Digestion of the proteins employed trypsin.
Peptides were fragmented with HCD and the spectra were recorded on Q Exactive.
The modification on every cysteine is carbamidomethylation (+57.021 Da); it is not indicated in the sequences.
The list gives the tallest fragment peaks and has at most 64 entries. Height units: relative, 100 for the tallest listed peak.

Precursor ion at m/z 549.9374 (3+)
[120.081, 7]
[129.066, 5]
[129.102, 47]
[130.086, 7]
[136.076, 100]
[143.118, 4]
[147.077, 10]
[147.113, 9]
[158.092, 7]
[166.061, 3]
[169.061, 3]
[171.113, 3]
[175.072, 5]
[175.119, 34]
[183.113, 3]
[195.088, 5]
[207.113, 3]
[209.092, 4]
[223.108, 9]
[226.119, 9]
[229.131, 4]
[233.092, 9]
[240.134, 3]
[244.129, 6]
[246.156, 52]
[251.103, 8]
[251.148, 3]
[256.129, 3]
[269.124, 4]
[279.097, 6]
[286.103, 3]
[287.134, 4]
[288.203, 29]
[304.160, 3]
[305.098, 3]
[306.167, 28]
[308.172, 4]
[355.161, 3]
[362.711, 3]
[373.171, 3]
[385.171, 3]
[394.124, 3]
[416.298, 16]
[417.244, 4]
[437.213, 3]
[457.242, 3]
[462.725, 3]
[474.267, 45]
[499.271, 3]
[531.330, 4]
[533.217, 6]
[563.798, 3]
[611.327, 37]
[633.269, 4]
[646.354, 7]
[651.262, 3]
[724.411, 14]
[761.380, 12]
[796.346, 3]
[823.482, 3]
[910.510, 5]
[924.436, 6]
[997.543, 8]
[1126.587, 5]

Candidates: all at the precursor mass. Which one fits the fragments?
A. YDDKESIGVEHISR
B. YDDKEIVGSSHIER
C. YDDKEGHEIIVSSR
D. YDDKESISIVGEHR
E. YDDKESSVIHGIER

Best fit: E
Matched b and y ions per candidate: 9 for A, 10 for B, 8 for C, 9 for D and 17 for E.

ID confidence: near certain
Fragment annotation:
175.119  y1
304.160  y2
417.244  y3
474.267  y4
611.327  y5
306.167  y5(2+)
724.411  y6
362.711  y6(2+)
823.482  y7
910.510  y8
997.543  y9
499.271  y9(2+)
1126.587  y10
563.798  y10(2+)
279.097  b2
394.124  b3
651.262  b5
158.092  y1-NH3
287.134  y2-NH3
457.242  y4-NH3
251.103  a2
143.118  internal GI-CO
147.077  internal SS-CO
171.113  internal GI
175.072  internal SS
195.088  internal HG
244.129  internal DK
308.172  internal IHG
355.161  internal DKE-H2O
373.171  internal DKE
437.213  internal HGIE
136.076  immonium Y